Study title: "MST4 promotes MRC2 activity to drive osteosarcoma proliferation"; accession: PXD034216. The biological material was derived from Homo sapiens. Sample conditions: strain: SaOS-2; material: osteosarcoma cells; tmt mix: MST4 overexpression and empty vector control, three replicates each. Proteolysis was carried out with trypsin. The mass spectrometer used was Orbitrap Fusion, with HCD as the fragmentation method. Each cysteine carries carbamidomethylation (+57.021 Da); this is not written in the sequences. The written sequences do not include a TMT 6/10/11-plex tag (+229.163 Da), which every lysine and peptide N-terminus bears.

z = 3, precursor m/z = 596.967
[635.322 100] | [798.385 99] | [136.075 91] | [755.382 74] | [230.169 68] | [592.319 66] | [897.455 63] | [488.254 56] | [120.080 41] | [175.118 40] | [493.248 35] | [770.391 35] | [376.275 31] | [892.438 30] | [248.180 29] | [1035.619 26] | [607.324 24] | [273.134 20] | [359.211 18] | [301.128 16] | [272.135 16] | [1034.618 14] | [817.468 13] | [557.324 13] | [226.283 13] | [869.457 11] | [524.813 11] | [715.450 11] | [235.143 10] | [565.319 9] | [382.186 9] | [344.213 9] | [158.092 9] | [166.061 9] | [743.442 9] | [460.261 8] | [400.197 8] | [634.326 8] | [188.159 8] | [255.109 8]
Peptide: EEFYVHYVGFNR
Match probability: 0.99
Competing matches: none
Modifications: only the fixed ones; Elemental formula: C82[13C]4H118N19[15N]O22; Theoretical neutral mass: 1787.8834 Da; Bonds covered: 9 of 11; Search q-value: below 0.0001; Precursor neutral mass: 1787.879 Da; Order taken from the database: G9-N11
Fragment annotation:
mz,ion
175.118,y1
493.248,y4
592.319,y5
755.382,y6
892.438,y7
359.211,b1
488.254,b2
635.322,b3
798.385,b4
897.455,b5
158.092,y1-NH3
272.135,y2-NH3
460.261,a2
607.324,a3
770.391,a4
869.457,a5
273.134,internal HY-CO
301.128,internal HY
400.197,internal YVH
120.080,imm F
136.075,imm Y
230.169,tag ion